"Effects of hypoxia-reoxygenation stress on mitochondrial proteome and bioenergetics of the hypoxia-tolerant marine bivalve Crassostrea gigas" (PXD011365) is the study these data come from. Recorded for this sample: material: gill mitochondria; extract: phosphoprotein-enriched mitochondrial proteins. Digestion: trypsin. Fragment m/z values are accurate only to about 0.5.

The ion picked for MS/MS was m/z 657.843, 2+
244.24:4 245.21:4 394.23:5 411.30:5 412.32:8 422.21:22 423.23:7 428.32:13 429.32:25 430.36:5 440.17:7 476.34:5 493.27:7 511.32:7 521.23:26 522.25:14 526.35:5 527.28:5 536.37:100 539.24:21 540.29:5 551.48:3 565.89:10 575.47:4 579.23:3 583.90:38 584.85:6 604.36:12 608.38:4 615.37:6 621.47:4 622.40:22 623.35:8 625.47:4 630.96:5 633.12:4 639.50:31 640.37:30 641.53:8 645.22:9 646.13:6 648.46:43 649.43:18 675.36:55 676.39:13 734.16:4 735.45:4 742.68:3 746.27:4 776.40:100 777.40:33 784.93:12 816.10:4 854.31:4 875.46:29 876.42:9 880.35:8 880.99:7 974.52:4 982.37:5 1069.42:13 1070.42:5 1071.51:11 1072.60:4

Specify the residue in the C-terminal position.
It is arginine (R).

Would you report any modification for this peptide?
Negative.

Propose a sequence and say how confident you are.
ENPVVTPQFQR
Conf.: 99%
Next best: n/a

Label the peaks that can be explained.
422.21 b4-H2O; 429.32 y7-H2O^2; 440.17 b4; 511.32 a5; 521.23 b5-H2O; 536.37 y9^2; 539.24 b5; 540.29 b5 isotope; 622.40 b6-H2O; 623.35 b6-H2O isotope; 648.46 precursor-H2O^2; 675.36 y5; 676.39 y5 isotope; 776.40 y6; 777.40 y6 isotope; 875.46 y7; 876.42 y7 isotope; 974.52 y8; 1071.51 y9; 1072.60 y9 isotope

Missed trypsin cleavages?
Missed cleavages: none.

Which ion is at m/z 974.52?
m/z: 974.52 | Ion: y8 | Description: the last 8 residues (VVTPQFQR), charge 1+

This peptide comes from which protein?
FERM domain-containing protein (A0A8W8IGR8), residues 353 to 363 (shared; other genes: 1).